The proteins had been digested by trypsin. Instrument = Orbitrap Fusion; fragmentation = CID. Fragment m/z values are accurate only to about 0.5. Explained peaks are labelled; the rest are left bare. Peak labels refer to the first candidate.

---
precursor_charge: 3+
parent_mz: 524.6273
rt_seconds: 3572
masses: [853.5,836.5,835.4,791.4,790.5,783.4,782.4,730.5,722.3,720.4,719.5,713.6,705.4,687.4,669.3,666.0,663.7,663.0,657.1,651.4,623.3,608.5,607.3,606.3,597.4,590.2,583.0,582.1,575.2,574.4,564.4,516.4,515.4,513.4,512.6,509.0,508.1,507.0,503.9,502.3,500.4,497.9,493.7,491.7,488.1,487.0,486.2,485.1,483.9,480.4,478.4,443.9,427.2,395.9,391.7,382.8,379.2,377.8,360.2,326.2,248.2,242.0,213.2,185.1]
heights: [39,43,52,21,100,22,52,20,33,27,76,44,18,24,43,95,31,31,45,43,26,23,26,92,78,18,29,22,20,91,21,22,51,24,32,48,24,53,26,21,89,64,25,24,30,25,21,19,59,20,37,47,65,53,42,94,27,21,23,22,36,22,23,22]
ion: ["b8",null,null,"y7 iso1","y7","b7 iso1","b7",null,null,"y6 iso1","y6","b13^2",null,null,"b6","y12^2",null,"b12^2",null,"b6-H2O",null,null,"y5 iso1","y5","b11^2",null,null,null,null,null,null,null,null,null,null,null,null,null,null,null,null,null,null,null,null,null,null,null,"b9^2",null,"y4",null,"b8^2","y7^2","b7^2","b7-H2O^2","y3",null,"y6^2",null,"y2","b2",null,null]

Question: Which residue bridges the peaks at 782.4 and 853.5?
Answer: They sit 71.1 apart, and that matches alanine (A) (residue mass 71.0).

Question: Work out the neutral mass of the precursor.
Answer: The calculation (m/z − 1.00728) × 3 returns 1570.860 Da.

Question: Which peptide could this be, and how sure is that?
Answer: LQPNESIALQVMTK (prob. 99%)

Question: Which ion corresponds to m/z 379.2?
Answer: At m/z 379.2: y3, corresponding to the last 3 residues (MTK), charge 1+.

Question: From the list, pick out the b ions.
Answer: b2, b6, b7, b8, b9, b11, b12 and b13.

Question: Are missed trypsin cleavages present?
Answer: Missed cleavages: none.

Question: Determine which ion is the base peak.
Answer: The ion observed at m/z 790.5 is y7. It represents the last 7 residues (ALQVMTK), charge 1+.